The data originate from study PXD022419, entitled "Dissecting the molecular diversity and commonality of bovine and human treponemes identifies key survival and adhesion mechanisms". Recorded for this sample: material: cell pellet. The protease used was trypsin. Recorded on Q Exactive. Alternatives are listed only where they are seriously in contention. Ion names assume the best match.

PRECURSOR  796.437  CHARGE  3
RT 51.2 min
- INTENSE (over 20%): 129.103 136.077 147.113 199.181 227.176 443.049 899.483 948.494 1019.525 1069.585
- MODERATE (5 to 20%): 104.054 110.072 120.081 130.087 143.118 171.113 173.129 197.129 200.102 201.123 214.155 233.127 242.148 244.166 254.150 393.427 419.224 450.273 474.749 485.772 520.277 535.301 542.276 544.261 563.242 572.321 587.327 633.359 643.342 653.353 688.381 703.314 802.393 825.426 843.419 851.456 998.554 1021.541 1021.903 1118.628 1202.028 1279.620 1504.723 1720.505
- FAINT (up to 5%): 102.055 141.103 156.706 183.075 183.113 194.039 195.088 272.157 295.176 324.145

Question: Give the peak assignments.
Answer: 147.113: y1, 197.129: y3(2+), 450.273: y4, 587.327: y5, 688.381: y6, 851.456: y7, 948.494: y8, 474.749: y8(2+), 1019.525: y9, 227.176: b2, 899.483: b9, 998.554: b10, 1069.585: b11, 535.301: b11(2+), 129.103: y1-18, 130.087: y1-17, 199.181: a2, 143.118: internal-AV-28, 171.113: internal-AV, 173.129: internal-VT-28, 183.113: internal-VT-18, 195.088: internal-HG, 201.123: internal-VT, 242.148: internal-AVA, 102.055: imm. E, 110.072: imm. H, 120.081: imm. F, 136.077: imm. Y

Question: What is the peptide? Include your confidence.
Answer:
1) ILEGGKTEAVAVTVAPYTHGFVK - 0.99

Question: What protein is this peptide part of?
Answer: Efflux RND transporter periplasmic adaptor subunit (FUT82_12195, A0A0B7GRZ7, Treponema phagedenis), residues 287 to 309.